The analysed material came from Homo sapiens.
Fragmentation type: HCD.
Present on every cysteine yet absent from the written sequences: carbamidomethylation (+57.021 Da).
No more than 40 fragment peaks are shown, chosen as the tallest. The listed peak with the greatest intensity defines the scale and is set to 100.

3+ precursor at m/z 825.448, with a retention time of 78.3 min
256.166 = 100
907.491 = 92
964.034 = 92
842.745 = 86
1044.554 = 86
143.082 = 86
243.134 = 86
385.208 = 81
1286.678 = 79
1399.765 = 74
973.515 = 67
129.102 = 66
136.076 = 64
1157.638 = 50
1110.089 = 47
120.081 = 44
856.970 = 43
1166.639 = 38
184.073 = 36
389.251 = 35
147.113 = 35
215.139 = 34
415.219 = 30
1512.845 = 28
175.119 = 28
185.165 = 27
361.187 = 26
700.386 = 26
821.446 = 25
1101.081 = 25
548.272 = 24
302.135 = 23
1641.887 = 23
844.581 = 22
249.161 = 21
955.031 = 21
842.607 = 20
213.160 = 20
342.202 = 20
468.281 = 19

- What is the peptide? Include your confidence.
  (+43.01)-VLEYLTAEILELAGNAARDNKK [almost certain, 99%]

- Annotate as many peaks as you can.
  y1-H2O (129.10), imm. Y (136.08), b1 (143.08), y1 (147.11), internal LT (215.14), internal LE (243.13), b2 (256.17), internal TAE (302.14), b3 (385.21), y3 (389.25), internal LTAE (415.22), b4 (548.27), y13^2 (700.39), y15^2 (821.45), y16^2 (856.97), y17^2 (907.49), y18-H2O^2 (955.03), y18^2 (964.03), y9 (973.52), y10 (1044.55), y20-H2O^2 (1101.08), y20^2 (1110.09), y11 (1157.64), y21^2 (1166.64), y12 (1286.68), y13 (1399.77), y14 (1512.85), y15 (1641.89)

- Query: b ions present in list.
  b1, b2, b3 and b4.

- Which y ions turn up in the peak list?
  y1, y3, y9, y10, y11, y12, y13, y14, y15, y16, y17, y18, y20 and y21.

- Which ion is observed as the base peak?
  mz=256.166; ion=b2; description=the first 2 residues (VL), charge 1+